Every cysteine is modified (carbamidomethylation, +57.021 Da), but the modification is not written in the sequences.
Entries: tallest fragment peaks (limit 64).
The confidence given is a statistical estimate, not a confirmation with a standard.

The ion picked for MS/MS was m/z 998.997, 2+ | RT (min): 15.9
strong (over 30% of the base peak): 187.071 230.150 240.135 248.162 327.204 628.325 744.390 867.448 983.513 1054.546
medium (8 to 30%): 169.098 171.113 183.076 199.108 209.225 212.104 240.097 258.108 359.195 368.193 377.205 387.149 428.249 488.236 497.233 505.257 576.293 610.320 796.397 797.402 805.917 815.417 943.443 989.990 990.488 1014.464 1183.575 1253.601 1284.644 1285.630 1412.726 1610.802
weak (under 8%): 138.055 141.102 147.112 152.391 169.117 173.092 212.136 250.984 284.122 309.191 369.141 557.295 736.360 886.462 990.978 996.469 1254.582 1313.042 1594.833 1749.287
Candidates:
1. EAGEPTKTEAPAAPAAQETK | 99%
Modified residues: none
Molecular formula: C84H137N23O33
Calculated monoisotopic mass: 1995.9749 Da
Intensity explained: 83%
Bond coverage: 15 of 19
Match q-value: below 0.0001
Protein match: Brain abundant membrane attached signal protein 1 (BASP1, A0ABI7YMM6)
Position in protein: 159-178
Neutral mass: 1995.979 Da
Order taken from the database: E1-G3, P5-T6, P14-A15
Explained peaks: 141.102 -> internal AP-CO; 147.112 -> y1+; 169.098 -> internal AP; 171.113 -> internal PT-CO; 173.092 -> a2+; 183.076 -> b2-H2O+; 187.071 -> internal GE; 199.108 -> internal PT; 230.150 -> y2-H2O+; 240.097 -> b3-H2O+; 240.135 -> internal APA; 248.162 -> y2+; 258.108 -> b3+; 284.122 -> internal GEP; 309.191 -> internal PTK-H2O; 327.204 -> internal PTK; 359.195 -> y3-H2O+; 368.193 -> internal PAAQ; 369.141 -> b4-H2O+; 377.205 -> y3+; 387.149 -> b4+; 428.249 -> internal PTKT; 488.236 -> y4-NH3+; 497.233 -> internal PAAQE; 505.257 -> y4+; 576.293 -> y5+; 628.325 -> internal PTKTEA; 744.390 -> y7+; 796.397 -> b8-H2O+; 797.402 -> y8-H2O+; 805.917 -> y16++; 815.417 -> y8+; 886.462 -> y9+; 943.443 -> b9+; 983.513 -> y10+; 989.990 -> p-H2O++; 990.488 -> p-NH3++; 996.469 -> b10-H2O+; 1014.464 -> b10+; 1054.546 -> y11+; 1183.575 -> y12+; 1253.601 -> b13+; 1284.644 -> y13+; 1412.726 -> y14+

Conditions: Sample from Felis catus. Digestion of the proteins employed trypsin. Note that the data were acquired on Q Exactive HF with HCD fragmentation.